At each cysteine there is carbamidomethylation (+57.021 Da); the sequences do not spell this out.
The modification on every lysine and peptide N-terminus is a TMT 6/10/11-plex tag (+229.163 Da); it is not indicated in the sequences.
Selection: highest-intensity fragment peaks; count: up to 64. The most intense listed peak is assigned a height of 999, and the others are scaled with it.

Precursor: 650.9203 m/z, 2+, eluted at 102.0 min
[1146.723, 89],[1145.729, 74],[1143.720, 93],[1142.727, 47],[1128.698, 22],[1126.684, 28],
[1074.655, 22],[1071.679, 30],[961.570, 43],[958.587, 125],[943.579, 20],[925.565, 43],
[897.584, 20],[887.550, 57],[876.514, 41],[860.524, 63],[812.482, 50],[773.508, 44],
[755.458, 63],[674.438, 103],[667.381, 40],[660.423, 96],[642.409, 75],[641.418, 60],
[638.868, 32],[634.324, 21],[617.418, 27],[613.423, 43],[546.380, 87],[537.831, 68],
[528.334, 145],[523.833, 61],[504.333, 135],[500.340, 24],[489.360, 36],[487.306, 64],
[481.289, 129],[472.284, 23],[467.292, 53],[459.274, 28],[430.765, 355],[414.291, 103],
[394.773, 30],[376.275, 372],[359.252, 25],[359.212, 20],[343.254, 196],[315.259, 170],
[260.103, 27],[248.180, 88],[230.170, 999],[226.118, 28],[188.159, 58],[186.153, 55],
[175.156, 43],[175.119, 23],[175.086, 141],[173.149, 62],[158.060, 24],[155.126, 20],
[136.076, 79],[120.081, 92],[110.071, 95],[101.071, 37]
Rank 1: IANLNGLK
How sure: 0.99
Calculated mass: 1299.8280 Da; Precursor error: -1.5 ppm; Intensity explained: 51%; From protein: Dynein axonemal light chain 1 (Dnal1, Q05A62); Position in protein: 63-70; Taxon: Mus musculus; Order not fixed by the main ion series: none
Fragment annotation: whole tag = 230.17, a1 = 315.26, b1 = 343.25, y1-NH3 = 359.25, y1 = 376.28, b2 = 414.29, y2 = 489.36, a3 = 500.34, b3 = 528.33, y3 = 546.38, a4 = 613.42, b4 = 641.42, p-NH3^2 = 642.41, y4 = 660.42, b5 = 755.46, y5 = 773.51, b6 = 812.48, y6 = 887.55, b7 = 925.57, y7 = 958.59

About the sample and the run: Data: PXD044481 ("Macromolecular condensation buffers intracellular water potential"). Sample species: Mus musculus. Sample details: material: primary lung fibroblasts; tmt channels: control, hypoosmotic, hyperosmotic, low temperature, high temperature (duplicates) mixed in one run. The enzyme used for digestion was trypsin. Spectra from Q Exactive, fragmentation method HCD.